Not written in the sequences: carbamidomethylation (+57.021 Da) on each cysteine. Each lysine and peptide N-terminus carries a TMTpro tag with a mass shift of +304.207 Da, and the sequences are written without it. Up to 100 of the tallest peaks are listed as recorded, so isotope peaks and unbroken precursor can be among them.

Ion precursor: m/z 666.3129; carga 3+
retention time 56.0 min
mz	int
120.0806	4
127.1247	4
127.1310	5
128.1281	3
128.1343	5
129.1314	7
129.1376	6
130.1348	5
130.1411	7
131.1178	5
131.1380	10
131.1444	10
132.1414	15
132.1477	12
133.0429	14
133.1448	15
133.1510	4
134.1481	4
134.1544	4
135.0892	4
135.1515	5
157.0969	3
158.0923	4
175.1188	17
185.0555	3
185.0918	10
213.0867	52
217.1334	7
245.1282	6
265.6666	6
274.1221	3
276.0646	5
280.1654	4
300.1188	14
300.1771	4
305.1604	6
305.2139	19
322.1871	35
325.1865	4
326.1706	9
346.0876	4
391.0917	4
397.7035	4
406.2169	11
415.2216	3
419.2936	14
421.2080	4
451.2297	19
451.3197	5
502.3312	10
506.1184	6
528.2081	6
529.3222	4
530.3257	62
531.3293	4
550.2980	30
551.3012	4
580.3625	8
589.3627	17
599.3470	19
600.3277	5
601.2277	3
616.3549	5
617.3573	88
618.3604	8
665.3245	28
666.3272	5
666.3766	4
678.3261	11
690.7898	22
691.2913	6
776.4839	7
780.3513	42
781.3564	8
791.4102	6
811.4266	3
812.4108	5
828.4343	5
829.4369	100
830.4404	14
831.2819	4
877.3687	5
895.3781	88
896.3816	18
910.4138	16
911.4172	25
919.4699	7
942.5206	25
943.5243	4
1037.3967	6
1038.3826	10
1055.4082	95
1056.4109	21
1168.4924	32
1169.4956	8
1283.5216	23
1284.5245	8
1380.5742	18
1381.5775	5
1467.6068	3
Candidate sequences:
1) PQSPDLCDDDVEFR, probability 99%
Mods: only the fixed ones; Explained intensity: 84%; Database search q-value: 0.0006; From protein: Septin-4 (Septin4, P28661); Protein's organism: Mus musculus; Measured neutral mass: 1995.917 Da
Interpreted peaks: 829.44 -> b5, 1055.41 -> y8, 617.36 -> b3, 895.38 -> y7, 530.33 -> b2, 213.09 -> int PD, 780.35 -> y6, 322.19 -> y2, 1168.49 -> y9, 550.30 -> y4, 942.52 -> b6, 1283.52 -> y10, 690.79 -> y11++, 1056.41 -> y8 13C, 599.35 -> b3-H2O, 305.21 -> cleaved tag, 451.23 -> y3, 896.38 -> y7 13C, 1380.57 -> y11, 589.36 -> a3, 175.12 -> y1, 133.14 -> reporter ion, 132.14 -> reporter ion, 300.12 -> int SPD, 830.44 -> b5 13C, 133.04 -> imm. C(cam), 132.15 -> reporter ion, 131.14 -> reporter ion, 1038.38 -> y8-NH3, 185.09 -> int SP, 131.14 -> reporter ion, 502.33 -> a2, 326.17 -> int PDL, 1169.50 -> y9 13C, 618.36 -> b3 13C, 1284.52 -> y10 13C, 781.36 -> y6 13C, 130.14 -> reporter ion, 129.13 -> reporter ion, 129.14 -> reporter ion, 506.12 -> int CDDD, 1037.40 -> y8-H2O, 528.21 -> y8++, 691.29 -> y11++ 13C, 305.16 -> y2-NH3, 276.06 -> int CD, 1381.58 -> y11 13C, 600.33 -> b3-NH3, 127.13 -> reporter ion, 812.41 -> b5-NH3, 128.13 -> reporter ion, 135.15 -> reporter ion, 877.37 -> y7-H2O, 130.13 -> reporter ion, 531.33 -> b2 13C, 134.15 -> reporter ion, 134.15 -> reporter ion, 158.09 -> y1-NH3, 943.52 -> b6 13C, 127.12 -> reporter ion, 391.09 -> int CDD, 346.09 -> int DDD, 551.30 -> y4 13C, 120.08 -> imm. F, 133.15 -> reporter ion, 1467.61 -> y12, 128.13 -> reporter ion, 601.23 -> int PDLCD, 157.10 -> int SP-CO, 811.43 -> b5-H2O, 274.12 -> int LC

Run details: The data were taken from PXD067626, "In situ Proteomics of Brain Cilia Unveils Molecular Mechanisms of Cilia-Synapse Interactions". Organism(s): Mus musculus. Experimental condition: extract: streptavidin-enriched biotinylated proteins; fraction: fraction 1. Protein cleavage by trypsin. Precursors were fragmented using HCD.